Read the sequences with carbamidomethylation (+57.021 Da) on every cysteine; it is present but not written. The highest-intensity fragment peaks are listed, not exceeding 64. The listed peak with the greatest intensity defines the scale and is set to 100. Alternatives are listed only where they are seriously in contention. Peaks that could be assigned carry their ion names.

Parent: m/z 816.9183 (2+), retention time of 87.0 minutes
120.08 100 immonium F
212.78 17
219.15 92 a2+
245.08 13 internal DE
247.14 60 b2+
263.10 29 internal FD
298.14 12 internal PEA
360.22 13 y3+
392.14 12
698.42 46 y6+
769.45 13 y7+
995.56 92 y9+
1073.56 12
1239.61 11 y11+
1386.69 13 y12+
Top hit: FVFDEPEAPQINVK - 0.90
Mods: none; Elemental formula: C76H113N17O23; Calculated monoisotopic mass: 1631.8195 Da; Mass error: +1.5 ppm; Backbone bonds with an ion: 6 of 13; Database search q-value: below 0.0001; Source protein: DUF7882 domain-containing protein (MLI01_23610, A0A4Y4B747); Protein positions: 64-77; Neutral mass: 1631.822 Da

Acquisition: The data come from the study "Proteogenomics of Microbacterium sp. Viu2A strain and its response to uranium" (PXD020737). Species sampled: Microbacterium sp. Experimental condition: strain: Viu2A. The enzyme used for digestion was trypsin. The mass spectrometer was Q Exactive HF.